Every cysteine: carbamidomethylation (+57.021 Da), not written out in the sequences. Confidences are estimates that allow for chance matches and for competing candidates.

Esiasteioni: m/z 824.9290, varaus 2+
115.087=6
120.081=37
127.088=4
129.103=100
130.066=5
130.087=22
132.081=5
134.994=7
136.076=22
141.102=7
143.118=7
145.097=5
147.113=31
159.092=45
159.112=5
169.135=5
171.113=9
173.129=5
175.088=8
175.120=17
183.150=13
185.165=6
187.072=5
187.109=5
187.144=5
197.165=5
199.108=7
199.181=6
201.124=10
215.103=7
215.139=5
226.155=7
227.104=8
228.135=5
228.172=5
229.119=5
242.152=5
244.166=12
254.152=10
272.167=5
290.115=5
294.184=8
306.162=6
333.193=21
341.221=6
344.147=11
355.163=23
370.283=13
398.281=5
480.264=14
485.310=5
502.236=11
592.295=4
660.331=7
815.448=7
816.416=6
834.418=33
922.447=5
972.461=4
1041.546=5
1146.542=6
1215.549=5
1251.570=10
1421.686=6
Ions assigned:
y1-H2O 129.10
imm W 159.09
imm F 120.08
y6 834.42
y1 147.11
int(QPE) 355.16
y1-NH3 130.09
y2 333.19
y3 480.26
a4 370.28
int(PEQF) 502.24
b7 815.45
y8-H2O 1146.54
p-NH3++ 816.42
y11 1421.69
b2 228.17
b5 485.31
b4 398.28
b9 1041.55
Likeliest peptide: KVGISW[Oxidation]QPEQFWK
Conf.: 75%

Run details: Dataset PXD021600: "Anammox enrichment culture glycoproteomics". Organisms in this study: Candidatus Kuenenia stuttgartensis and Candidatus Brocadia sapporoensis. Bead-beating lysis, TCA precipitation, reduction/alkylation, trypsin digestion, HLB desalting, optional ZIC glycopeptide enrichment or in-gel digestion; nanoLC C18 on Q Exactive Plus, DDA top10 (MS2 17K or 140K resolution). The sample: material: enrichment culture biomass. The sample was digested using trypsin. The method of fragmentation was HCD.